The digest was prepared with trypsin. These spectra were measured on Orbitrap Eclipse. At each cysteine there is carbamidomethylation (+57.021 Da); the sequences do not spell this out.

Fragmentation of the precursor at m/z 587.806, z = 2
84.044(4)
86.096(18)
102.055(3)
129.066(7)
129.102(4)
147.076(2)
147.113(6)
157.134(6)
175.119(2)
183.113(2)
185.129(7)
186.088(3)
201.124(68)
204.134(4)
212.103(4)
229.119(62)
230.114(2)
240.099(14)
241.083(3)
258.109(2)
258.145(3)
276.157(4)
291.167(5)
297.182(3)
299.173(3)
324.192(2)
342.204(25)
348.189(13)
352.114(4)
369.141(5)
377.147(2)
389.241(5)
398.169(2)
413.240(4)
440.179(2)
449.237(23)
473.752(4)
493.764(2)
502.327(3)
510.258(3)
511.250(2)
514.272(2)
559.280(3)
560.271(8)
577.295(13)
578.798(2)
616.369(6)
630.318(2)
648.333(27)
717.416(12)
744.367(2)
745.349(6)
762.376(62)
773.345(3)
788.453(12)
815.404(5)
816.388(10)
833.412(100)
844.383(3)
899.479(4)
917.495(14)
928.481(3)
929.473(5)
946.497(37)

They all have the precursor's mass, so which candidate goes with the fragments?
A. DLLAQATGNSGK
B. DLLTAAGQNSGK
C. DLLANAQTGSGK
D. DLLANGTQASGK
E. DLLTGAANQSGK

C fits best.

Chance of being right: 99%
Interpreted peaks:
- 147.113: y(1)
- 204.134: y(2)
- 291.167: y(3)
- 348.189: y(4)
- 449.237: y(5)
- 577.295: y(6)
- 648.333: y(7)
- 762.376: y(8)
- 833.412: y(9)
- 946.497: y(10)
- 473.752: y(10)(2+)
- 229.119: b(2)
- 342.204: b(3)
- 413.240: b(4)
- 129.102: y(1)-H2O
- 559.280: y(6)-H2O
- 560.271: y(6)-NH3
- 630.318: y(7)-H2O
- 744.367: y(8)-H2O
- 745.349: y(8)-NH3
- 815.404: y(9)-H2O
- 816.388: y(9)-NH3
- 928.481: y(10)-H2O
- 929.473: y(10)-NH3
- 324.192: b(3)-H2O
- 510.258: b(5)-NH3
- 201.124: a(2)
- 578.798: precursor-H2O(2+)
- 157.134: int LA-CO
- 185.129: int LA
- 186.088: int AN
- 212.103: int QT-H2O
- 230.114: int QT
- 299.173: int LAN
- 84.044: imm. Q-NH3
- 86.096: imm. L/I